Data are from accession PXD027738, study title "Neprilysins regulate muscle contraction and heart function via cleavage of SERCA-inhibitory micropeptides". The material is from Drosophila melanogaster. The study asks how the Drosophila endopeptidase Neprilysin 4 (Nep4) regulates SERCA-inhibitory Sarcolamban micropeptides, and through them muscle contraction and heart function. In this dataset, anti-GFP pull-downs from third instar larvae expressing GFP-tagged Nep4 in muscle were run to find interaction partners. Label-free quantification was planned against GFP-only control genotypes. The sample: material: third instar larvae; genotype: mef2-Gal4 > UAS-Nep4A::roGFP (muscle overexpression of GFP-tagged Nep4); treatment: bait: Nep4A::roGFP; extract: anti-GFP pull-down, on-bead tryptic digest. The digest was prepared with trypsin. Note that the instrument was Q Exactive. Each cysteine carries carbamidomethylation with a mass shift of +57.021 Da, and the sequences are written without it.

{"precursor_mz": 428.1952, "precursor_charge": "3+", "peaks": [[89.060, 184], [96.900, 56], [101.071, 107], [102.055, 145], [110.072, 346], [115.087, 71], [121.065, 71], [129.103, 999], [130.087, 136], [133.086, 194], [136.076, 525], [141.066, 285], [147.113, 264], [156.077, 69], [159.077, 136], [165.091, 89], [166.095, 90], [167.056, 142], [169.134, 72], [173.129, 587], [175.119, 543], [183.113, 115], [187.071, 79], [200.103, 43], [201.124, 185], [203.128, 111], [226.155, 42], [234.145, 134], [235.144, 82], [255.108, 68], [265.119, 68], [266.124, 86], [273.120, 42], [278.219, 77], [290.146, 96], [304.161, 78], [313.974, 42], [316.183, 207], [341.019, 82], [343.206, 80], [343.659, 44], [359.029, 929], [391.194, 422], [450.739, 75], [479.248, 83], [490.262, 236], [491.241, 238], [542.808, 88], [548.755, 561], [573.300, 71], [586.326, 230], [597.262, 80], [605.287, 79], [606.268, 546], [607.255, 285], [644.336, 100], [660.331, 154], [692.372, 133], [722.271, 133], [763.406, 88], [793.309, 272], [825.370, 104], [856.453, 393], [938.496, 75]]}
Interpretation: ADDRYGDVTDR
Conf.: 0.99
Also possible: n/a
Formula: C51H79N17O22 | Precursor mass error: +4.1 ppm | Bonds covered: 9 of 10 | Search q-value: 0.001 | Protein's organism: Drosophila melanogaster | Order not shown by the fragments: Y5-G6
Peak labels: 175.12 (y(1) +R), 290.15 (y(2) +D), 391.19 (y(3) +T), 490.26 (y(4) +V), 605.29 (y(5) +D), 825.37 (y(7) +YG), 491.24 (y(8)(2+) +R), 548.76 (y(9)(2+) +D), 606.27 (y(10)(2+) +D), 187.07 (b(2) +AD), 793.31 (b(7)), 273.12 (y(2)-NH3), 597.26 (y(10)-H2O(2+)), 159.08 (a(2)), 136.08 (immonium Y)